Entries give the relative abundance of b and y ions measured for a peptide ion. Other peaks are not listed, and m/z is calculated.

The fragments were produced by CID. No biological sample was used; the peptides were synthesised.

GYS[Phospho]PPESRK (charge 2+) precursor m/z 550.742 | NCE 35
221.09	5	b(2)
260.15	1	y(4)²⁺
308.67	2	y(5)²⁺
357.20	100	y(6)²⁺
388.09	18	b(3)
390.25	5	y(3)
440.70	8	y(7)²⁺
485.14	1	b(4)
519.29	2	y(4)
616.34	3	y(5)
713.39	54	y(6)

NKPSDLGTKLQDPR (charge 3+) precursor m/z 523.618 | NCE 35
175.12	5	y(1)
243.15	1	b(2)
272.17	71	y(2)
356.68	2	b(7)²⁺
387.20	3	y(3)
429.25	1	y(7)²⁺
457.76	2	y(8)²⁺
471.26	5	b(9)²⁺
514.30	11	y(9)²⁺
515.26	14	y(4)
542.26	1	b(5)
571.81	4	y(10)²⁺
591.83	10	b(11)²⁺
615.33	1	y(11)²⁺
628.34	6	y(5)
649.34	100	b(12)²⁺
655.34	3	b(6)
663.85	1	y(12)²⁺
712.36	1	b(7)
727.90	2	y(13)²⁺
941.51	1	b(9)
1054.59	1	b(10)

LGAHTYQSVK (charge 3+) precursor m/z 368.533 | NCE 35
147.11	2	y(1)
171.11	4	b(2)
240.63	1	b(5)²⁺
322.16	1	b(6)²⁺
333.21	3	y(3)
363.20	62	y(6)²⁺
379.21	3	b(4)
431.72	6	y(7)²⁺
461.27	7	y(4)
467.24	15	y(8)²⁺
479.24	1	b(9)²⁺
495.75	100	y(9)²⁺
624.34	2	y(5)
725.38	2	y(6)

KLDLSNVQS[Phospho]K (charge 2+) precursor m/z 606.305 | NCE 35
357.21	1	b(3)
557.33	100	b(5)
742.31	1	y(6)
855.40	1	y(7)
898.50	1	b(8)
970.42	1	y(8)
1083.51	1	y(9)

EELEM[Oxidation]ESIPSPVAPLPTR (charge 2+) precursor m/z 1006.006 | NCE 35
373.22	2	y(3)
583.36	9	y(5)
648.25	1	b(5)
654.39	16	y(6)
777.30	2	b(6)
850.51	9	y(8)
864.33	2	b(7)
876.96	1	y(16)²⁺
937.55	2	y(9)
941.48	8	y(17)²⁺
977.41	23	b(8)
1034.60	100	y(10)
1147.68	5	y(11)
1161.50	1	b(10)
1234.72	5	y(12)
1357.62	6	b(12)
1363.76	2	y(13)
1428.66	4	b(13)
1510.79	2	y(14)
1638.79	3	b(15)